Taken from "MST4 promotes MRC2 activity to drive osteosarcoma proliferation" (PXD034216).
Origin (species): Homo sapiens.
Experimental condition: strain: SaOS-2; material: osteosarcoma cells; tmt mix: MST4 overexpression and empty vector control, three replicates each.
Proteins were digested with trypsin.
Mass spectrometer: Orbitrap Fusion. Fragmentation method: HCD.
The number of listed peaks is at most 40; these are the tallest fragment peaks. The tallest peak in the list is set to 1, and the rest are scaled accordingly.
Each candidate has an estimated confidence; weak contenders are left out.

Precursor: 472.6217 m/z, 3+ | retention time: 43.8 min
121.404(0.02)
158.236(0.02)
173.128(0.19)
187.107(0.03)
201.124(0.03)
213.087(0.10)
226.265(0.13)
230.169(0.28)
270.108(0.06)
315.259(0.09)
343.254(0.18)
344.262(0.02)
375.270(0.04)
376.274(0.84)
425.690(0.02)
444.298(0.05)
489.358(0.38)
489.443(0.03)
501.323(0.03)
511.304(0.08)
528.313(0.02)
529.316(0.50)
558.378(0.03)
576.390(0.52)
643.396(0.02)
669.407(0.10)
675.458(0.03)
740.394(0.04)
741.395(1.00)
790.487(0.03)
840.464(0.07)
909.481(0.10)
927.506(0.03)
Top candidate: [TMT6plex]-LEGPDVSLK[TMT6plex] (99%)
Modified residues: a TMT 6/10/11-plex tag on the N-terminus and a TMT 6/10/11-plex tag on K9 | Theoretical neutral mass: 1414.8437 Da | Mass error: -0.3 ppm | Intensity explained: 90% | Cleavages seen: 7 of 8 | Source protein: Neuroblast differentiation-associated protein AHNAK (AHNAK, Q09666) | Protein positions: 5273-5281 | Organism: Homo sapiens | Neutral mass: 1414.843 Da | Residues whose order the peaks leave open: E2-G3
Labelled peaks: 376.274 is y1 | 489.358 is y2 | 576.390 is y3 | 675.458 is y4 | 790.487 is y5 | 343.254 is b1 | 529.316 is b3 | 741.395 is b5 | 840.464 is b6 | 558.378 is y3-H2O | 511.304 is b3-H2O | 909.481 is b7-H2O | 315.259 is a1 | 444.298 is a2 | 501.323 is a3 | 173.128 is internal SL-CO | 187.107 is internal VS | 201.124 is internal SL | 213.087 is internal PD | 270.108 is internal GPD | 230.169 is cleaved tag